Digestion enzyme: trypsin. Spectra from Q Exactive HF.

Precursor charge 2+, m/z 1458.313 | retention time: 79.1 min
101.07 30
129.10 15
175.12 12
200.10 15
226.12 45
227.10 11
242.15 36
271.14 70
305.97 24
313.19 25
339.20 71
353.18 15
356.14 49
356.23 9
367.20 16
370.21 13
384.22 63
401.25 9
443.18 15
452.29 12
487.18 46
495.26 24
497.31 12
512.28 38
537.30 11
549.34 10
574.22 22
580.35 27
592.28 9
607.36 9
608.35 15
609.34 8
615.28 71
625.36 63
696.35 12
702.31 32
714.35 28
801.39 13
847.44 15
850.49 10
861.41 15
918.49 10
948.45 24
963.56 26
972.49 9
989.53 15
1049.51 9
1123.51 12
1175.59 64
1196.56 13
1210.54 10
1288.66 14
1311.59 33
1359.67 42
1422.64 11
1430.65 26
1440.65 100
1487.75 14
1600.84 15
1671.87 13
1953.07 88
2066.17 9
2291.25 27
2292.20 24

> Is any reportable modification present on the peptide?
Reportable modification: yes; carbamidomethylation on C23.

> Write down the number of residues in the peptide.
Residue count: 28.

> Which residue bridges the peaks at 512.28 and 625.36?
Gap: 113.08 | Match: leucine or isoleucine (L/I) | Residue mass: 113.08

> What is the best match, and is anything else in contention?
AAQLQLPQLPLAALQALGEAASC[+57.0215]QLLAR, probability 0.99

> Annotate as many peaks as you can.
1953.07 y19, 339.20 int. QLP, 271.14 b3, 1175.59 y11, 384.22 b4, 625.36 b6, 512.28 b5, 242.15 int. ALG, 101.07 immonium Q, 2291.25 y22, 963.56 b9, 313.19 int. AQL, 495.26 b5-NH3, 367.20 b4-NH3, 989.53 y9, 1600.84 y15, 847.44 y7, 608.35 b6-NH3, 1487.75 y14, 1288.66 y12, 370.21 int. QLQ, 1671.87 y16, 175.12 y1, 452.29 int. LQLP, 850.49 b8, 918.49 y8, 549.34 int. PQLPL, 2066.17 y20, 607.36 b6-H2O, 972.49 y9-NH3, 356.23 a4

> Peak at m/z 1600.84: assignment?
The peak at m/z 1600.84 belongs to y15, i.e. the last 15 residues (LQALGEAASCQLLAR), charge 1+.

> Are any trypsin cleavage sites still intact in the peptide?
It has none.